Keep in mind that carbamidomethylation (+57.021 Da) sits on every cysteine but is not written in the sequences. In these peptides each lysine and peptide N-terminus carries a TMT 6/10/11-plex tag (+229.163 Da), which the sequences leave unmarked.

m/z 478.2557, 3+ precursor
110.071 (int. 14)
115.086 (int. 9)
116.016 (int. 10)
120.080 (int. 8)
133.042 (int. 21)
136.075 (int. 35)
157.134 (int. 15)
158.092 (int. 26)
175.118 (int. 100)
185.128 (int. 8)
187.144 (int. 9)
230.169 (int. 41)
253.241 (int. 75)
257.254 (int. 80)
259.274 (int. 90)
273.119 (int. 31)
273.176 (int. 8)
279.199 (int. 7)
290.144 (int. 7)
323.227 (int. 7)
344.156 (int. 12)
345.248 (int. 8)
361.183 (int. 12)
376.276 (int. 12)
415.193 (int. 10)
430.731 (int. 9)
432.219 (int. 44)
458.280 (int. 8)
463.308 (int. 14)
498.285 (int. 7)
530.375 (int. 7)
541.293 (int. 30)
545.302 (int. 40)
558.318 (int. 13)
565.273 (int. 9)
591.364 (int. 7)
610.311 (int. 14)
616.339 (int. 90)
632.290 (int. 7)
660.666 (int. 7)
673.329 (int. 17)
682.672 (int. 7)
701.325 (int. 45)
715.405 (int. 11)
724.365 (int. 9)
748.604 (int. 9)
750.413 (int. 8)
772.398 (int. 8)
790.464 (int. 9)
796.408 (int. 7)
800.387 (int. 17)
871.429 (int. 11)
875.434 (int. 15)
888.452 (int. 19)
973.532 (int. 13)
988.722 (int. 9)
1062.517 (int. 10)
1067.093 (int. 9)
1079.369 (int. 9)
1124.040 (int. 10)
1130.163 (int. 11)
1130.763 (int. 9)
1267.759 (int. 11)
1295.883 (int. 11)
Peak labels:
175.118: y1
290.144: y2
361.183: y3
432.219: y4
545.302: y5
616.339: y6
715.405: y7
875.434: y8
558.318: b3
888.452: b6
158.092: y1-NH3
273.119: y2-NH3
344.156: y3-NH3
415.193: y4-NH3
565.273: y10-NH3²⁺
541.293: b3-NH3
701.325: b4-NH3
800.387: b5-NH3
871.429: b6-NH3
157.134: int. AI-CO
185.128: int. AI
133.042: immonium C(cam)
230.169: tag ion
Likeliest peptide: GRDCVAIAADR [99%]
Modified residues: only the fixed ones
Elemental formula: C55[13C]4H102N19[15N]O19S
Error: -0.2 ppm
Stretches of unproven order: G1-D3

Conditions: The sample originates from Mytilus galloprovincialis. The sample: run type: fraction series; material: gills; mixed conditions: control, solvent control (acetone) and TDCPP 10 µg/L at 7 and 28 days; extract: high pH reversed-phase peptide fraction; fraction: fraction 2. The peptides result from digestion with trypsin. For these measurements the instrument was LTQ Orbitrap Elite.